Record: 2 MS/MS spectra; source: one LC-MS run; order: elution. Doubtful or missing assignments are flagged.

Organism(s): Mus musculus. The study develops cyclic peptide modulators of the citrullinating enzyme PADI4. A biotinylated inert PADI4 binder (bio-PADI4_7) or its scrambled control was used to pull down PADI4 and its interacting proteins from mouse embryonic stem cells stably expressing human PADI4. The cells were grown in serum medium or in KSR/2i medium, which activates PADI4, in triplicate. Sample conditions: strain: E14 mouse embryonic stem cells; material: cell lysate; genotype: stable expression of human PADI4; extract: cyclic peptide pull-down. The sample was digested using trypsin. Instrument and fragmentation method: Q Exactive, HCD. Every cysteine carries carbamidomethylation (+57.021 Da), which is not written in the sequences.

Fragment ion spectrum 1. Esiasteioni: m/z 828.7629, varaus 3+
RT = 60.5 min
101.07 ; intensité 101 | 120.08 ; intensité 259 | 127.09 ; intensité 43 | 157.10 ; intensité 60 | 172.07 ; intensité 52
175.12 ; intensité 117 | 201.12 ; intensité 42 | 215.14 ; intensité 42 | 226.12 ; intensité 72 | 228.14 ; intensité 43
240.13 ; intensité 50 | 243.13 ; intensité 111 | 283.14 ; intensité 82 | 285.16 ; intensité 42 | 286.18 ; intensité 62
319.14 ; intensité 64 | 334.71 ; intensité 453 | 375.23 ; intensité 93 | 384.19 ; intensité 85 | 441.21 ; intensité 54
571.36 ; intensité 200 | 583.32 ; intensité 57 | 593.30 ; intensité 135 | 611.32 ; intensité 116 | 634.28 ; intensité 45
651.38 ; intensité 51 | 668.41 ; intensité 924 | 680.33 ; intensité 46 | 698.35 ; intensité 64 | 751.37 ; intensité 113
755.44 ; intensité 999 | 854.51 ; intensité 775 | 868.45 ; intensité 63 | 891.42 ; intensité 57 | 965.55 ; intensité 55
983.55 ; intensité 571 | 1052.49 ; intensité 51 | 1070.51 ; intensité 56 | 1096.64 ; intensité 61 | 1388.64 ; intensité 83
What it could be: no confident match

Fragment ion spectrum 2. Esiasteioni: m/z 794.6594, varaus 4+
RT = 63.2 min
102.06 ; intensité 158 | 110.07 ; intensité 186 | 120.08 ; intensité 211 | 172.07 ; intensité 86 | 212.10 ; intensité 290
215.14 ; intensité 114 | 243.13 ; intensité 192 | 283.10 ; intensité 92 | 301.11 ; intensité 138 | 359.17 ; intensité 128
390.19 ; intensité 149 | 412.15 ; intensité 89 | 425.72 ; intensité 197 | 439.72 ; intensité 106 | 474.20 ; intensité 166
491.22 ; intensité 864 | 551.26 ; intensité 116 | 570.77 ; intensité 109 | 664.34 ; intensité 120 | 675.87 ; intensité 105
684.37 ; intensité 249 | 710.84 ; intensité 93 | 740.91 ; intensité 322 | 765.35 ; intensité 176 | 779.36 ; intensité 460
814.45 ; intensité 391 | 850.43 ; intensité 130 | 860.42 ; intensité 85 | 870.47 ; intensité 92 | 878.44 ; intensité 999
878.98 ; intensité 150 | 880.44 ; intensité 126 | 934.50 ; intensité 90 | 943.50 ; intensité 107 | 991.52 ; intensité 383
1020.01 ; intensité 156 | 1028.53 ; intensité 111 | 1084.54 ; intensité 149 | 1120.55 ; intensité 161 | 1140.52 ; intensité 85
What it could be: {"LASLYQPDLASRPWTQDIEGASVKELCK": "60%"}
Ion assignments: 934.50 = y8, 991.52 = y9 +G, 1120.55 = y10 +E, 850.43 = b15^2, 1028.53 = b18^2 +QDI, 1020.01 = b18-NH3^2, 1084.54 = b19-NH3^2, 102.06 = immonium E